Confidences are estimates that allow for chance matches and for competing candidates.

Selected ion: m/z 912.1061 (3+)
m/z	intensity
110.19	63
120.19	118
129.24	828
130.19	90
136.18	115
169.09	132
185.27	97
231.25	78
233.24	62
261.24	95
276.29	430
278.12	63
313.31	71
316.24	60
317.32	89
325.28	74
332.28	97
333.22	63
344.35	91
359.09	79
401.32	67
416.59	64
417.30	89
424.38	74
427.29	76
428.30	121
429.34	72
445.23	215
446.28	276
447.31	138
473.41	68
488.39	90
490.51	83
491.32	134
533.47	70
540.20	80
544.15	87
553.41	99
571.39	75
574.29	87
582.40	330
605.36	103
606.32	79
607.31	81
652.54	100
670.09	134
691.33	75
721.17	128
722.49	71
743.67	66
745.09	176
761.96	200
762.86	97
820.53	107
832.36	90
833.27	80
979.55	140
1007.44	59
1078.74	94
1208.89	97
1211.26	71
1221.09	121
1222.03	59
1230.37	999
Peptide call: FKPAYNPYTEPSMEVFSYHQGLK isolated at M+1
Reliability: 0.85
Also possible: anything else (confidence 0.15)
Modifications: none
Formula: C128H181N29O36S
Explained intensity: 41%
Protein match: Phenylalanine--tRNA ligase alpha subunit (Farsa, Q8C0C7)
Residues: 405-427
Order taken from the database: F1-K2, P3-Y5, P7-Y8, T9-E10, P11-S12, M13-E14, S17-Y18, G21-K23
Peak assignments: y3 (317.32), y4 (445.23), y5 (582.40), y7 (832.36), y8 (979.55), y8²⁺ (490.51), y9 (1078.74), y11²⁺ (670.09), y13²⁺ (761.96), b2 (276.29), b5 (607.31), b6 (721.17), b8²⁺ (491.32), b20²⁺ (1208.89), y1-H2O (129.24), y4-NH3 (428.30), immonium H (110.19), immonium F (120.19), immonium Y (136.18)

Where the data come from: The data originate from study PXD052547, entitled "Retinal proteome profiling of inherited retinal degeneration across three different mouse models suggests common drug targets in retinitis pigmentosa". The biological source of the sample is Mus musculus. The sample: material: retina; genotype: RhoP23H/WT heterozygous; health: retinitis pigmentosa model (autosomal dominant). Cleavage enzyme: trypsin. Setup: Orbitrap Fusion Lumos, HCD. Fragment m/z values are accurate only to about 0.5.